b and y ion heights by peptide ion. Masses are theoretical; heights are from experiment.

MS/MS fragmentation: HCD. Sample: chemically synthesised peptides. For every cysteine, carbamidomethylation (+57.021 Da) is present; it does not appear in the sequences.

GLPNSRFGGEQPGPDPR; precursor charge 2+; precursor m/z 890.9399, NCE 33
1509.708	0.39 <b15>
1297.628	0.01 <b13>
1156.538	0.01 <y11>
1143.554	0.02 <b11>
1015.496	0.03 <b10>
1009.470	0.01 <y10>
952.448	0.01 <y9>
886.453	0.01 <b9>
805.887	0.01 <y15²⁺>
766.384	0.01 <y7>
638.326	0.02 <y6>
625.342	0.01 <b6>
272.172	1.00 <y2>
175.119	0.08 <y1>

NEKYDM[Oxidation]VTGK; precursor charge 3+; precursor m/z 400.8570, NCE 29
829.376	0.18 <y7>
797.313	0.02 <b6>
666.313	0.15 <y6>
650.278	0.08 <b5>
551.286	0.23 <y5>
543.760	0.02 <y9²⁺>
535.251	0.04 <b4>
479.239	0.13 <y8²⁺>
415.192	0.10 <y7²⁺>
404.250	0.41 <y4>
305.182	1.00 <y3>
276.147	0.02 <y5²⁺>
268.129	0.10 <b4²⁺>
244.093	0.06 <b2>
204.134	0.51 <y2>
202.629	0.02 <y4²⁺>
153.095	0.01 <y3²⁺>
147.113	0.33 <y1>

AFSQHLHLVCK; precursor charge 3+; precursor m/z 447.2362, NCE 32
906.498	0.18 <y7>
769.439	0.21 <y6>
684.346	0.03 <b6>
656.355	0.27 <y5>
634.832	0.27 <y10²⁺>
561.298	1.00 <y9²⁺>
519.296	0.22 <y4>
517.782	0.06 <y8²⁺>
453.753	0.45 <y7²⁺>
411.206	0.02 <b7²⁺>
406.212	0.25 <y3>
385.223	0.03 <y6²⁺>
328.681	0.03 <y5²⁺>
307.143	0.65 <y2>
306.145	0.02 <b3>
219.113	0.19 <b2>
147.113	0.33 <y1>

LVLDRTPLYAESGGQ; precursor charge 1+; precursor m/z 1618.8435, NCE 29
1472.774	0.12 <b14>
1415.753	0.03 <b13>
1406.691	0.03 <y13>
1293.607	0.03 <y12>
1271.699	0.36 <b11>
1178.580	1.00 <y11>
1022.479	0.02 <y10>
921.431	0.11 <y9>
908.556	0.06 <b8>
711.294	0.04 <y7>
698.420	0.10 <b6>
597.372	0.14 <b5>

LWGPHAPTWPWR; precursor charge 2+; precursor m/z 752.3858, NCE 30
1204.601	0.20 <y10>
1147.580	0.07 <y9>
1050.527	0.11 <y8>
1046.521	0.06 <b9>
913.468	0.40 <y7>
860.441	0.02 <b8>
842.431	1.00 <y6>
745.378	0.04 <y5>
695.844	0.24 <y11²⁺>
662.341	0.29 <b6>
644.330	0.05 <y4>
602.804	0.53 <y10²⁺>
591.304	0.08 <b5>
574.293	0.23 <y9²⁺>
525.767	0.16 <y8²⁺>
458.251	0.23 <y3>
357.192	0.02 <b3>
300.171	0.05 <b2>
175.119	0.12 <y1>

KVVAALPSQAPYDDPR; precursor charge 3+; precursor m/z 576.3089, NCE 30
1145.522	0.01 <y10>
1048.469	0.01 <y9>
965.578	0.10 <b10>
961.437	0.01 <y8>
894.541	0.09 <b9>
833.379	0.11 <y7>
766.482	0.04 <b8>
762.342	0.58 <y6>
665.289	0.07 <y5>
582.397	0.43 <b6>
502.226	0.03 <y4>
483.293	0.03 <b10²⁺>
469.313	0.11 <b5>
447.774	0.01 <b9²⁺>
417.193	0.01 <y7²⁺>
398.276	0.03 <b4>
387.199	0.02 <y3>
383.745	0.02 <b8²⁺>
381.674	0.12 <y6²⁺>
340.229	0.04 <b7²⁺>
327.239	0.03 <b3>
272.172	1.00 <y2>
175.119	0.04 <y1>

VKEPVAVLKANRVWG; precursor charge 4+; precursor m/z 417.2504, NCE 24
943.547	0.04 <y8>
830.463	0.06 <y7>
702.368	0.14 <y6>
655.391	0.03 <y12²⁺>
631.331	0.04 <y5>
624.372	0.04 <b6>
606.864	0.02 <y11²⁺>
557.330	1.00 <y10²⁺>
553.334	0.05 <b5>
522.975	0.09 <y14³⁺>
521.811	0.34 <y9²⁺>
472.277	0.36 <y8²⁺>
454.266	0.15 <b4>
415.735	0.14 <y7²⁺>
371.889	0.03 <y10³⁺>
357.213	0.06 <b3>
348.210	0.03 <y9³⁺>
277.171	0.02 <b5²⁺>
262.119	0.03 <y2>
228.171	0.05 <b2>
227.637	0.03 <b4²⁺>

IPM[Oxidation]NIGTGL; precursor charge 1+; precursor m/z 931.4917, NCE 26
818.408	0.70 <y8>
800.397	0.19 <b8>
743.376	0.23 <b7>
721.355	0.10 <y7>
642.328	0.22 <b6>
585.307	1.00 <b5>
574.320	0.08 <y6>
472.222	0.65 <b4>
460.277	0.06 <y5>
358.180	0.06 <b3>
347.193	0.03 <y4>
290.171	0.01 <y3>
211.144	0.05 <b2>
189.123	0.01 <y2>

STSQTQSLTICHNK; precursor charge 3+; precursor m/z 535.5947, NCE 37
1201.599	0.33 <y10>
1100.552	0.25 <y9>
972.493	0.73 <y8>
885.461	0.27 <y7>
772.377	0.87 <y6>
671.329	0.58 <y5>
558.245	1.00 <y4>
398.215	0.46 <y3>
386.692	0.16 <y6²⁺>
261.156	0.45 <y2>
189.087	0.69 <b2>
147.113	0.29 <y1>

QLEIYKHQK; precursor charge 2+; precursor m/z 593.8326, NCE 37
945.515	0.39 <y7>
816.473	0.29 <y6>
703.389	0.66 <y5>
540.325	0.22 <y4>
412.230	1.00 <y3>
371.193	0.20 <b3>
275.171	0.30 <y2>
242.150	0.23 <b2>
147.113	0.36 <y1>

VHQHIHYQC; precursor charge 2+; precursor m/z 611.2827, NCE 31
985.431	0.17 <y7>
857.372	0.18 <y6>
752.395	0.32 <b6>
615.336	0.21 <b5>
607.229	0.39 <y4>
561.749	0.43 <y8²⁺>
522.262	0.32 <b8²⁺>
502.252	0.13 <b4>
470.170	0.17 <y3>
376.701	0.12 <b6²⁺>
365.193	0.26 <b3>
307.107	0.20 <y2>
237.135	1.00 <b2>
179.048	0.24 <y1>

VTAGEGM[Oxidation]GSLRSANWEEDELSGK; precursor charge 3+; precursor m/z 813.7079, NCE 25
1364.596	0.02 <y12>
1233.589	0.01 <b13>
1206.527	0.07 <y10>
1170.524	0.25 <y22²⁺>
1120.000	1.00 <y21²⁺>
1092.484	0.07 <y9>
1084.482	0.61 <y20²⁺>
1055.971	0.19 <y19²⁺>
1018.437	0.02 <b19²⁺>
991.450	0.63 <y18²⁺>
962.939	0.13 <y17²⁺>
906.405	0.13 <y8>
889.421	0.28 <y16²⁺>
860.910	0.05 <y15²⁺>
831.881	0.03 <b16²⁺>
817.394	0.08 <y14²⁺>
777.362	0.11 <y7>
767.359	0.03 <b15²⁺>
760.852	0.10 <y13²⁺>
674.320	0.05 <b14²⁺>
662.281	0.04 <b7>
648.320	0.05 <y6>
617.298	0.03 <b13²⁺>
603.767	0.04 <y10²⁺>
581.780	0.02 <b12²⁺>
546.746	0.04 <y9²⁺>
538.264	0.02 <b11²⁺>
533.293	0.07 <y5>
515.246	0.02 <b6>
458.225	0.12 <b5>
453.706	0.01 <y8²⁺>
404.250	0.06 <y4>
329.182	0.08 <b4>
291.166	0.09 <y3>
272.160	0.02 <b3>
204.134	0.06 <y2>
201.123	0.58 <b2>
147.113	0.02 <y1>

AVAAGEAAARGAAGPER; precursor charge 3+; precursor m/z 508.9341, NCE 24
727.379	0.01 <y16²⁺>
677.845	1.00 <y15²⁺>
657.331	0.01 <y7>
642.326	0.27 <y14²⁺>
641.325	0.01 <b8>
606.808	0.33 <y13²⁺>
578.297	0.03 <y12²⁺>
570.288	0.01 <b7>
534.283	0.01 <b13²⁺>
529.273	0.01 <y5>
513.776	0.05 <y11²⁺>
499.251	0.01 <b6>
498.765	0.01 <b12²⁺>
478.257	0.03 <y10²⁺>
463.246	0.01 <b11²⁺>
458.236	0.01 <y4>
442.738	0.01 <y9²⁺>
434.735	0.01 <b10²⁺>
407.220	0.01 <y8²⁺>
401.214	0.01 <y3>
370.208	0.01 <b5>
313.187	0.03 <b4>
242.150	0.07 <b3>
175.119	0.01 <y1>
171.113	0.15 <b2>

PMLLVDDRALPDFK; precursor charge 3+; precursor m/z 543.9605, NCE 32
1336.693	0.01 <b12>
1288.690	0.03 <y11>
1175.605	0.07 <y10>
1124.613	0.03 <b10>
1076.537	0.05 <y9>
1011.529	0.02 <b9>
961.510	0.03 <y8>
846.483	0.02 <y7>
784.391	0.02 <b7>
766.911	0.28 <y13²⁺>
742.384	0.01 <b13²⁺>
701.390	0.47 <y12²⁺>
690.382	0.02 <y6>
668.850	0.05 <b12²⁺>
644.848	0.25 <y11²⁺>
619.345	0.01 <y5>
588.306	0.11 <y10²⁺>
562.810	0.04 <b10²⁺>
554.337	0.03 <b5>
538.772	0.02 <y9²⁺>
506.268	0.26 <b9²⁺>
506.261	0.26 <y4>
481.259	0.26 <y8²⁺>
470.750	0.01 <b8²⁺>
455.269	0.08 <b4>
423.745	0.04 <y7²⁺>
409.208	0.02 <y3>
342.185	0.29 <b3>
294.181	1.00 <y2>
229.101	0.50 <b2>
147.113	0.23 <y1>